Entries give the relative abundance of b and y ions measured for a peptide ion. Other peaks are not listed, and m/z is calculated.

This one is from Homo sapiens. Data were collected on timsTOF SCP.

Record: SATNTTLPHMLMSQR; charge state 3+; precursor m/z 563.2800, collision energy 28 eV
451.72,"100" y7++
714.86,"92" y12++
521.25,"89" y4+
556.79,"79" y9++
500.25,"75" y8++
607.31,"65" y10++
634.33,"62" y5+
390.21,"60" y3+
765.37,"57" y6+
999.49,"55" y8+
657.84,"51" y11++
902.43,"46" y7+
765.38,"26" y13++
757.36,"12" b14++

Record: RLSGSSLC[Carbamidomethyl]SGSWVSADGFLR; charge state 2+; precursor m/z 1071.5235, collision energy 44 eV
270.19,"100" b2+
492.29,"78" y4+
607.32,"77" y5+
861.42,"64" b8+
501.28,"56" b5+

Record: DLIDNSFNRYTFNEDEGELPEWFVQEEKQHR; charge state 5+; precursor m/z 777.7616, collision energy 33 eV
693.85,"100" y10++
658.30,"97" b6+
349.19,"92" y5++
806.90,"69" y12++
619.79,"57" b10++
229.12,"54" b2+
538.26,"52" b9++
954.48,"48" y7+
477.74,"45" y7++
826.42,"45" y6+
758.37,"44" y11++
863.44,"41" y13++
697.37,"41" y5+
922.91,"41" b15++
1020.99,"41" y16++
568.33,"40" y4+
927.96,"36" y14++
1078.51,"36" y17++
670.32,"36" b11++
413.71,"34" y6++
457.23,"34" b4+
865.39,"33" b14++
987.43,"33" b16++
956.47,"32" y15++
805.37,"29" b7+
1015.94,"29" b17++
342.20,"28" b3+
440.24,"26" y3+
1075.52,"26" b9+
600.81,"24" y9++
1137.00,"22" b19++
312.18,"21" y2+
527.28,"18" y8++
1238.58,"18" b10+
1273.58,"8" y20++